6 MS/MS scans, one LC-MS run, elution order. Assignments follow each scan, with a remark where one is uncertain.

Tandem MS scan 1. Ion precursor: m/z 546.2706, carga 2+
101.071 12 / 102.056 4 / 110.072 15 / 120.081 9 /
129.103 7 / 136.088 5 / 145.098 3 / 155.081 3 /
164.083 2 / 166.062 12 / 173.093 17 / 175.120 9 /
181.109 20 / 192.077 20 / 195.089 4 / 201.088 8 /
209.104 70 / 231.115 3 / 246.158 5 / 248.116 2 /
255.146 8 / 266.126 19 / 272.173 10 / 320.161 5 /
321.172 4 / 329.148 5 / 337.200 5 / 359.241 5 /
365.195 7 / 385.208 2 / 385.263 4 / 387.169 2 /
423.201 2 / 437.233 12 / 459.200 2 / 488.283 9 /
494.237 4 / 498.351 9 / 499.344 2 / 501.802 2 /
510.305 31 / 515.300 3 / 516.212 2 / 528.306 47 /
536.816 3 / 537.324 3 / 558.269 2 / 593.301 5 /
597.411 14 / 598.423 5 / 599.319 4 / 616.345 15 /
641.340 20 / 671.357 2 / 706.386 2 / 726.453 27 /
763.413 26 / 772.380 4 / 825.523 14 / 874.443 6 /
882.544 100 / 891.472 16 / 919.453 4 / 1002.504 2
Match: TAFMPNTPGR - about even
Fragment ions: 641.340 y6, 173.093 b2, 175.120 y1, 120.081 immonium F, 320.161 b3, 321.172 y6^2+, 772.380 y7, 919.453 y8, 145.098 a2, 155.081 b2-H2O

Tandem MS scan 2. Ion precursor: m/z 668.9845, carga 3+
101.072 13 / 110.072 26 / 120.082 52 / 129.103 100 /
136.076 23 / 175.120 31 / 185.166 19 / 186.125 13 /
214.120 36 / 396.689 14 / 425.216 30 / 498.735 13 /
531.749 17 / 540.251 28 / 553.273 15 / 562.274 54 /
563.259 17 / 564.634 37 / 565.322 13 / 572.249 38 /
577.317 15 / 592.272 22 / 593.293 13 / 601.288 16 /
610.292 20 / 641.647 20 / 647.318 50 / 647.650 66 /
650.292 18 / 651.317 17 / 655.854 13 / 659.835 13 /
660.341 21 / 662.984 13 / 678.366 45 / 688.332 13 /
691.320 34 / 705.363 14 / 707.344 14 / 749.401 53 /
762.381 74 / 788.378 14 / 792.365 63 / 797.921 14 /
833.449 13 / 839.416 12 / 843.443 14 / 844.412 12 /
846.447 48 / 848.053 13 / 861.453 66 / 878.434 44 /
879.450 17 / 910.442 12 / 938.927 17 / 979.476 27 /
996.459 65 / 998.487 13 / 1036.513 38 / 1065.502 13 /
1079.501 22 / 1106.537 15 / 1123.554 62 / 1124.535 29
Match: KGNEYLGVM(ox)GFTEHSYR at M+1 - almost certain
Residues the ladder does not order: K1-G2, N3-E4, S15-Y16
Fragment ions: 762.381 b7, 861.453 b8, 647.650 prec-CH4SO^3+ isotope, 996.459 y8, 792.365 y6, 562.274 y4, 120.082 immonium F, 647.318 prec-CH4SO^3+, 572.249 y9^2+, 691.320 y5, 175.120 y1, 425.216 y3, 540.251 y9-CH4SO^2+, 110.072 immonium H, 136.076 immonium Y, 1079.501 y9-CH4SO, 592.272 b5, 650.292 y11^2+, 705.363 b6, 396.689 y6^2+, 788.378 y13^2+, 843.443 b8-H2O, 186.125 b2, 688.332 b6-NH3, 1065.502 b10, 662.984 prec-NH3^3+, 498.735 y8^2+, 844.412 b8-NH3

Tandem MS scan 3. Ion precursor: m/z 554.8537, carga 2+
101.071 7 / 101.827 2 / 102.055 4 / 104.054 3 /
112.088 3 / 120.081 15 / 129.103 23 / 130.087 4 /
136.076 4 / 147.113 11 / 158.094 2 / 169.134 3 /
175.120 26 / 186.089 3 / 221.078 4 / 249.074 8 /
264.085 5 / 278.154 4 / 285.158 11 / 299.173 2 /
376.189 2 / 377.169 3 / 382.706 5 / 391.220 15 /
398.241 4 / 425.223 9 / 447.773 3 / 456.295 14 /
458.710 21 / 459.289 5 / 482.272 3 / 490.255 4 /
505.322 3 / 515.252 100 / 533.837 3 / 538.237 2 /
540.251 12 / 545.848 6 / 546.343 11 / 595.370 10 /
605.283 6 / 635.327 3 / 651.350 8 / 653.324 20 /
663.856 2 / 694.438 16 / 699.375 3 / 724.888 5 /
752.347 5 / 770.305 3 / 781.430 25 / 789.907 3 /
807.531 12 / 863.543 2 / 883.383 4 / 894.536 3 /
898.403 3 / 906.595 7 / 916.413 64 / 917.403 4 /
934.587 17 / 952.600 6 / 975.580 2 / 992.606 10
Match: VGQLVRPLAR - almost certain
Termini: one end was not made by the enzyme | Residues the ladder does not order: V5-R6, P7-L8
Fragment ions: 175.120 y1, 129.103 a2, 934.587 b9, 694.438 y6-NH3, 456.295 y4, 807.531 y7-NH3, 546.343 prec-NH3^2+, 285.158 b3, 992.606 y9-NH3, 595.370 y5-NH3, 906.595 a9, 101.071 immonium Q, 545.848 prec-H2O^2+, 952.600 y8, 459.289 b9-NH3^2+, 398.241 b4, 505.322 y9^2+, 112.088 immonium R-NH3, 863.543 b8, 299.173 int. GQL, 158.094 y1-NH3

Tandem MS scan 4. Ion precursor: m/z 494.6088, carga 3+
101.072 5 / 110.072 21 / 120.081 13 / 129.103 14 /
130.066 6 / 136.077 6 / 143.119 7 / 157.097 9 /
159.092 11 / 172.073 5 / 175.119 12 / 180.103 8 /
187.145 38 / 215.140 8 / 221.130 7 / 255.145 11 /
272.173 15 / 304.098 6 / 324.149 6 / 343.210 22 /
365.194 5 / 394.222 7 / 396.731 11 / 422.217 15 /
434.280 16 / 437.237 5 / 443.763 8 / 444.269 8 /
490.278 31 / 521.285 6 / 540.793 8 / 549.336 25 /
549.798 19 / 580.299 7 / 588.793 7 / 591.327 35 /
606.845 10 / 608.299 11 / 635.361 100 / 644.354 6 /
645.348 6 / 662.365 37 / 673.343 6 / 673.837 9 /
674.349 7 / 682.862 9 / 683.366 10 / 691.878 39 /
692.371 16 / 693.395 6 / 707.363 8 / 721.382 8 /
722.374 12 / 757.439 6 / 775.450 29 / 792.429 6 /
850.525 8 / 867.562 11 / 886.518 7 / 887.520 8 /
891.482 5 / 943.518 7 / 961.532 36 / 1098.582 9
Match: VGNIHWLATFAPR - almost certain
Termini: one end was not made by the enzyme | Residues the ladder does not order: N3-I4
Fragment ions: 691.878 y12^2+, 662.365 y6, 961.532 y8, 591.327 y5, 490.278 y4, 775.450 y7, 343.210 y3, 110.072 immonium H, 549.798 y9^2+, 272.173 y2, 422.217 int. GNIH, 129.103 a2, 120.081 immonium F, 175.119 y1, 255.145 y2-NH3, 159.092 immonium W, 683.366 y12-NH3^2+, 682.862 y12-H2O^2+, 1098.582 y9, 157.097 b2, 707.363 b6, 540.793 y9-H2O^2+, 943.518 y8-H2O, 757.439 y7-H2O, 644.354 y6-H2O, 521.285 b5, 324.149 int. HW, 172.073 int. GN, 437.237 b8-H2O^2+, 365.194 int. NIH, 891.482 b8

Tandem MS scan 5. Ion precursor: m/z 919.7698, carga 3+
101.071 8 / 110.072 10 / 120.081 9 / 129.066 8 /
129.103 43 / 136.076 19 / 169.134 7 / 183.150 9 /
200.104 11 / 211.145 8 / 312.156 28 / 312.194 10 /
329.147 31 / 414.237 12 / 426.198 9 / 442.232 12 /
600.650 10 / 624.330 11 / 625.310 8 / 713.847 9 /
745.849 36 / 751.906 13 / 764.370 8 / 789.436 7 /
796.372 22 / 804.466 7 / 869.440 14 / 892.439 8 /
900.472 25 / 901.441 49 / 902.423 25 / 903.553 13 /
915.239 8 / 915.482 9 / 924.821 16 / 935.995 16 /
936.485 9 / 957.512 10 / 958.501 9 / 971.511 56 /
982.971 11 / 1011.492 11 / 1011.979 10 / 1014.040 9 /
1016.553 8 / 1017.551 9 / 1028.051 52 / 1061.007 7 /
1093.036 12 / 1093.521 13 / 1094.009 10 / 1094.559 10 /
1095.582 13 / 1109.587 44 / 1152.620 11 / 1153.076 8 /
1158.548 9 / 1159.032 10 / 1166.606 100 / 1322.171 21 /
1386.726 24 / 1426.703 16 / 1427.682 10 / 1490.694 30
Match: AGAEIMYGYPITPQNEIM(ox)HYWTR - highly likely
Termini: one end was not made by the enzyme | Residues the ladder does not order: A1-G2, M6-Y7, P10-I11, P13-H19, Y20-R23
Fragment ions: 901.441 y14^2+, 745.849 y11^2+, 329.147 b4, 1490.694 y11, 796.372 y12^2+, 136.076 immonium Y, 869.440 y14-CH4SO^2+, 414.237 a5, 442.232 b5, 982.971 y15^2+, 200.104 b3, 1011.492 y16^2+, 312.194 int. PIT, 110.072 immonium H, 713.847 y11-CH4SO^2+, 1158.548 y18^2+, 101.071 a2, 764.370 y12-CH4SO^2+, 129.066 b2, 625.310 y4, 892.439 y14-H2O^2+

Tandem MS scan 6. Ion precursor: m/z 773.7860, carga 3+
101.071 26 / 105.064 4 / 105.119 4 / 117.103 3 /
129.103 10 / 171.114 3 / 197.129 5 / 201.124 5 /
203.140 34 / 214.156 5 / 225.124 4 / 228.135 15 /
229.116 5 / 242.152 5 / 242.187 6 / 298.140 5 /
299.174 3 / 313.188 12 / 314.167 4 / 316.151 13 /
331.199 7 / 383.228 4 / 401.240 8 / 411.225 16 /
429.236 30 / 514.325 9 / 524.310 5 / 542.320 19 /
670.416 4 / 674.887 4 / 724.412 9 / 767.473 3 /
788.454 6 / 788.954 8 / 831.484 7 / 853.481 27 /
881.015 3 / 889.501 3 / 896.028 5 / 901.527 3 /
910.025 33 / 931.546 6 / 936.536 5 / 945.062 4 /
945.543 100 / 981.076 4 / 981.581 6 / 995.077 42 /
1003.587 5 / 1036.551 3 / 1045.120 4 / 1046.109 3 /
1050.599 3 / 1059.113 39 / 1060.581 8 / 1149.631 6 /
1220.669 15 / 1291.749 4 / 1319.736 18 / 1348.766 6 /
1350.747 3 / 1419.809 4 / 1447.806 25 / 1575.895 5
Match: LDSLIKPPGSLGRLEELAVQLA - almost certain
Termini: one end was not made by the enzyme | Residues the ladder does not order: L1-D2, P8-E15, L21-A22
Fragment ions: 945.543 b18^2+, 995.077 b19^2+, 1059.113 b20^2+, 203.140 y2, 910.025 b17^2+, 429.236 b4, 853.481 b16^2+, 101.071 immonium Q, 542.320 b5, 411.225 b4-H2O, 228.135 int. VQ, 316.151 b3, 313.188 y3-H2O, 514.325 a5, 788.954 b15^2+, 401.240 a4, 331.199 y3, 242.187 int. IK, 524.310 b5-H2O, 229.116 b2, 936.536 b18-H2O^2+, 201.124 a2, 298.140 b3-H2O, 214.156 int. QL-CO, 242.152 int. QL, 670.416 b6, 171.114 int. LG, 1050.599 b20-NH3^2+, 767.473 b7, 299.174 int. AVQ, 1046.109 y20^2+

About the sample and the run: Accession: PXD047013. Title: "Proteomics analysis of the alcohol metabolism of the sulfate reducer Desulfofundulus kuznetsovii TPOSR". The sample was obtained from Desulfofundulus sp. TPOSR. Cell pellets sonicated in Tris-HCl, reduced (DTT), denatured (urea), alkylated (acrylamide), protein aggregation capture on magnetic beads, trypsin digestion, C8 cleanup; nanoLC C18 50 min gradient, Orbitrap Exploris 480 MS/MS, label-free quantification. Protein digestion was performed with trypsin. Setup: Orbitrap Exploris 480, HCD.